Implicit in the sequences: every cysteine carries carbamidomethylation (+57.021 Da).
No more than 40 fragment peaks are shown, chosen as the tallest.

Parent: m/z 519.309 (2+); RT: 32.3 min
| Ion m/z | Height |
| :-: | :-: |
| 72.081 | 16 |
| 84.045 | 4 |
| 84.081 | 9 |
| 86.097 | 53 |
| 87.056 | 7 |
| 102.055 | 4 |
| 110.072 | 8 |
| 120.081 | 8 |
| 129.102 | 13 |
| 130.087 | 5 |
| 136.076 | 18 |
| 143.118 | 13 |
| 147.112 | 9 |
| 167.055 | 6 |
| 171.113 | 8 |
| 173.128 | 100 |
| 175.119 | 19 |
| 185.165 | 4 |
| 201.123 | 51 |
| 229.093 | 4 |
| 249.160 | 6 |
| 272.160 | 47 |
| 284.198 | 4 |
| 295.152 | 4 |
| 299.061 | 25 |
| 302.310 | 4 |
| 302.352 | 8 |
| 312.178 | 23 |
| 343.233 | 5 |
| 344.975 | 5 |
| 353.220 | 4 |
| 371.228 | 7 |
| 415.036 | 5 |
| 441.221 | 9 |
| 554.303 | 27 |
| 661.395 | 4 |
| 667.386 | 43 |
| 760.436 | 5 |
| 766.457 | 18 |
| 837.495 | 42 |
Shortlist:
- SIAVLLEHR [99%]
Theoretical neutral mass: 1036.6029 Da | Explained intensity: 78% | Backbone bonds with an ion: 7 of 8 | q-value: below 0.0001 | Source protein: Alcohol dehydrogenase (NADP(+)) 3 lateral transfer candidate (QR46_0142, A0A132P0J1) | Protein's organism: Giardia duodenalis | Neutral mass: 1036.603 Da | Order not shown by the fragments: S1-I2
Fragment annotation: 175.119 = y(1) | 312.178 = y(2) | 441.221 = y(3) | 554.303 = y(4) | 667.386 = y(5) | 766.457 = y(6) | 837.495 = y(7) | 201.123 = b(2) | 272.160 = b(3) | 371.228 = b(4) | 295.152 = y(2)-17 | 353.220 = b(4)-18 | 173.128 = a(2) | 343.233 = a(4) | 143.118 = int. AV-28 | 171.113 = int. AV | 284.198 = int. IAV | 72.081 = immonium V | 84.045 = immonium E-18 | 86.097 = immonium L/I | 102.055 = immonium E | 110.072 = immonium H

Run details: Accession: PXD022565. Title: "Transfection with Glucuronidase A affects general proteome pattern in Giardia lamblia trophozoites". Organism(s): Giardia duodenalis assemblage B. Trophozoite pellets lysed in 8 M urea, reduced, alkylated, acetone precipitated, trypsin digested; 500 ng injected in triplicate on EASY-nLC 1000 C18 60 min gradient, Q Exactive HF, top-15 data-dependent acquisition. Sample conditions: strain: WBC6; material: trophozoites; genotype: wild type (untransfected); medium: modified TYI-S-33. Proteolysis: trypsin. The mass spectrometer used was Q Exactive HF, with HCD as the fragmentation method.